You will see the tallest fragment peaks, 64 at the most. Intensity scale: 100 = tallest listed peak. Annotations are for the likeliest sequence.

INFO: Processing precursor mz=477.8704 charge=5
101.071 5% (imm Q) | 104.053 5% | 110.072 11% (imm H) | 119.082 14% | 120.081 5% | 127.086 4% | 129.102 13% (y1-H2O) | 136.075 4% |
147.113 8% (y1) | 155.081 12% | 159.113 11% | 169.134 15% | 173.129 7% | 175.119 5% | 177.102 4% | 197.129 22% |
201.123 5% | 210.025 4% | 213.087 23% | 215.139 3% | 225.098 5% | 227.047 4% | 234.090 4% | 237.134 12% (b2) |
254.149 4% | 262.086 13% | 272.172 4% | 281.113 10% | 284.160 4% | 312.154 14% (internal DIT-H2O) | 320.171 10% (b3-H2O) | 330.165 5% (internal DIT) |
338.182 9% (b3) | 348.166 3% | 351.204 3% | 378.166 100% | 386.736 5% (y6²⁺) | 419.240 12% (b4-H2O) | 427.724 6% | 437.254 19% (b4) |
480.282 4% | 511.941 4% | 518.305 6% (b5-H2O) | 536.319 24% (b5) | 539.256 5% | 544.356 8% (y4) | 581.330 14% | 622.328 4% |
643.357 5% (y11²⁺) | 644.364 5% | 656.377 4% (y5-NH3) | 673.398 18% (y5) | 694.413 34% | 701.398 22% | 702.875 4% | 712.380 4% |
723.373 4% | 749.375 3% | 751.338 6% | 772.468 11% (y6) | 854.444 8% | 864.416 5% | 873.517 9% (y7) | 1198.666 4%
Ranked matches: {"VHTVVISVQHSPDITVEQLRK": "99%"}
PTMs: none; Formula: C105H177N31O32; Theoretical neutral mass: 2384.3176 Da; Intensity explained: 32%; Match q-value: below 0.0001; Source protein: S-adenosylmethionine synthase (DPMN_024154, A0A9D4RC16); Location: 220-240; Observed mass: 2384.316 Da; Stretches of unproven order: V1-H2, I6-H10, S11-I14, Q18-R20

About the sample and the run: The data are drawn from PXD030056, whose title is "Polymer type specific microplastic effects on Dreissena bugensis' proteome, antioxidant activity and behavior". The sample was prepared from Dreissena rostriformis bugensis. Digestive gland lysed in urea/thiourea/CHAPS buffer, sonicated, reduced, alkylated and trypsin-digested in solution; nano-LC on PepMap C18 (50 cm) with 170 min gradient; Q Exactive HF-X data-dependent acquisition, top 15. Conditions of this sample: material: digestive gland. The enzyme used for digestion was trypsin. The peptides were measured on Q Exactive HF-X.